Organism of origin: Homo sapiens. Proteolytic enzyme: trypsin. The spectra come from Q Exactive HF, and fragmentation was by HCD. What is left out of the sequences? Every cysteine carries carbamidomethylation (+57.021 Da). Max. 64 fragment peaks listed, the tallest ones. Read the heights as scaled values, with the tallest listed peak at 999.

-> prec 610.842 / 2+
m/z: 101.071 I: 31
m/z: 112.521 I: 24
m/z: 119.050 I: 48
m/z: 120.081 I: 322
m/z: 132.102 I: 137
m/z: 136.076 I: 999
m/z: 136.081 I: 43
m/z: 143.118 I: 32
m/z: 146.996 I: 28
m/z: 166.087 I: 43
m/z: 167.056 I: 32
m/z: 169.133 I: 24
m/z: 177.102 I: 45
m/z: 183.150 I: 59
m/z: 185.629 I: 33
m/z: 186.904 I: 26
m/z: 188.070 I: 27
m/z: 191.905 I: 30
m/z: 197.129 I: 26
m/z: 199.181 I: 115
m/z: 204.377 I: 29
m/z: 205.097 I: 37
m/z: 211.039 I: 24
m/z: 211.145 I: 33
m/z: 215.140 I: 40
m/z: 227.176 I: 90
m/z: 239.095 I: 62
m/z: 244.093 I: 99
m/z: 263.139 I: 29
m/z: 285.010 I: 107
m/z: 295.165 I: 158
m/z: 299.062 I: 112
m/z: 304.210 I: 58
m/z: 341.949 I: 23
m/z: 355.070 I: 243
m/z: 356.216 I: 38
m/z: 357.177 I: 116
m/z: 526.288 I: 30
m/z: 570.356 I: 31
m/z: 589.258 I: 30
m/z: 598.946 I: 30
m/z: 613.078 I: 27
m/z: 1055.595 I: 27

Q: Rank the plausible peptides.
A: LLETIDQLYL [0.98]

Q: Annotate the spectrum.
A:
- 101.071: immonium Q
- 132.102: y1+
- 136.076: immonium Y
- 197.129: internal-TI-H2O
- 199.181: a2+
- 215.140: internal-TI
- 227.176: b2+
- 244.093: internal-DQ
- 295.165: y2+
- 356.216: b3+
- 357.177: internal-IDQ
- 570.356: b5+